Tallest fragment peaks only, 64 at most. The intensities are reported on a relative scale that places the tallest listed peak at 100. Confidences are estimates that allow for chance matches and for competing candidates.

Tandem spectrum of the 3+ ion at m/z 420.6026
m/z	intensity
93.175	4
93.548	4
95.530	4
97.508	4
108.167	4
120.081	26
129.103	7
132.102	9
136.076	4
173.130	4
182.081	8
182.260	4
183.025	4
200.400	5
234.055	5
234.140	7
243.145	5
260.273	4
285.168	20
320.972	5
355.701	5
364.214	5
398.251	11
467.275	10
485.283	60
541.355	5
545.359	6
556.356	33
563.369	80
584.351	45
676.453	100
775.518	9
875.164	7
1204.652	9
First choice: RQLSVLFRKL (prob. 0.99)
PTMs: none
Formula: C58H102N18O13
Cleavages seen: 6 of 9
Source protein: Mediator of RNA polymerase II transcription subunit 30 (MED30, Q96HR3)
Residues: 83-92
Annotation: 676.45 = y5, 563.37 = y4, 485.28 = b4, 584.35 = b5, 556.36 = a5, 120.08 = immonium F, 285.17 = b2, 398.25 = b3, 467.28 = b4-H2O, 132.10 = y1, 775.52 = y6, 234.14 = b4-H2O(2+), 545.36 = y4-H2O, 243.15 = b4(2+)

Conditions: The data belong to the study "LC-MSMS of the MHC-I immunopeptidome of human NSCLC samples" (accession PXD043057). The sample comes from Homo sapiens. The sample: material: lung tumor tissue; clinical group: non-small cell lung carcinoma; extract: MHC class I immunoprecipitation (W6/32), eluted peptides. These peptides were analyzed without prior protease digestion. Instrument used: orbitrap.